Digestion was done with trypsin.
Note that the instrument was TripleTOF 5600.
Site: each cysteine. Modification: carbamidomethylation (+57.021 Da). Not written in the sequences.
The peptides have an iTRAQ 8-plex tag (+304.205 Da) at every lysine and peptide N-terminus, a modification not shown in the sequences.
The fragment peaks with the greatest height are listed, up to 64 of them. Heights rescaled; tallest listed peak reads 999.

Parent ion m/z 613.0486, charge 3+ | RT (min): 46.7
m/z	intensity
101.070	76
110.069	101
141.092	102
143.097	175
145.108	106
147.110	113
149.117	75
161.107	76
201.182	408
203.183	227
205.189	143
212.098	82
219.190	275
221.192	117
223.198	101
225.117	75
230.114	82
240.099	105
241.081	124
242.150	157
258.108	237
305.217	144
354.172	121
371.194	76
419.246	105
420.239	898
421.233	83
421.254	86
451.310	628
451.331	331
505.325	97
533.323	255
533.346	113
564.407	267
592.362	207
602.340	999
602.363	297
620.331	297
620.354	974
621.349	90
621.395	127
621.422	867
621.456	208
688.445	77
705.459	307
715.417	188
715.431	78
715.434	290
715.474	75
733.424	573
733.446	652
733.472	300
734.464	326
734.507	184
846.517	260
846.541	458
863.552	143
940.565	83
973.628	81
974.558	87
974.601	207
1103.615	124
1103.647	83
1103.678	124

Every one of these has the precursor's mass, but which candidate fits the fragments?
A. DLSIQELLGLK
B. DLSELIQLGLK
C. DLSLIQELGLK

DLSLIQELGLK, listed as C.

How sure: near certain, 99%
What each peak is: 451.310 (y1+) | 564.407 (y2+) | 621.422 (y3+) | 734.507 (y4+) | 863.552 (y5+) | 420.239 (b1+) | 533.323 (b2+) | 620.354 (b3+) | 733.446 (b4+) | 846.517 (b5+) | 974.601 (b6+) | 1103.615 (b7+) | 602.340 (b3-H2O+) | 715.431 (b4-H2O+) | 505.325 (a2+) | 592.362 (a3+) | 230.114 (internal QE-CO) | 240.099 (internal QE-H2O) | 242.150 (internal IQ) | 258.108 (internal QE) | 371.194 (internal IQE) | 101.070 (Imm-Q)